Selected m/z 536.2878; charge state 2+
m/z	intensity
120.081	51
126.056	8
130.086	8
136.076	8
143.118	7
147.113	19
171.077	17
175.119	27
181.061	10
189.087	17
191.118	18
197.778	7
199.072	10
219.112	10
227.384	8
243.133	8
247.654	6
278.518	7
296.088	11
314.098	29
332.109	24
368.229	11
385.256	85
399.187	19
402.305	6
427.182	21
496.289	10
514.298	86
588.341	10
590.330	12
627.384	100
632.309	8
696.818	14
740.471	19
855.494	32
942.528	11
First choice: ESDLLEPLR
Assignment confidence: 99%
Competing matches: n/a
PTMs: none | Elemental formula: C46H78N12O17 | Theoretical neutral mass: 1070.5608 Da | Precursor error: +0.2 ppm | Species: Escherichia coli | Observed mass: 1070.561 Da
What each peak is: 175.119 -> y1, 189.087 -> a2, 199.072 -> b2-H2O, 243.133 -> LE internal, 314.098 -> b3-H2O, 332.109 -> b3, 368.229 -> y3-NH3, 385.256 -> y3, 427.182 -> b4-H2O, 496.289 -> y4-H2O, 514.298 -> y4, 627.384 -> y5, 740.471 -> y6, 855.494 -> y7, 942.528 -> y8

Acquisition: Organisms in this study: Escherichia coli and Saccharomyces cerevisiae. The study asks whether the Pol32 subunit of DNA polymerase delta contains a phosphorylation-regulated RPA-binding module that promotes break-induced replication. Recombinant Trx-Pol32 RBM fusion protein, expressed in E. coli, was phosphorylated in vitro by different TAP-tagged yeast kinases. Phosphorylation sites were then mapped by mass spectrometry. The sample: material: recombinant Trx-Pol32 RBM (aa 248-264) fusion protein expressed in E. coli; treatment: in vitro kinase reaction with TAP-tagged Cdc5. The protease used was trypsin. Instrument used: Orbitrap Exploris 480. Fragmentation used: HCD.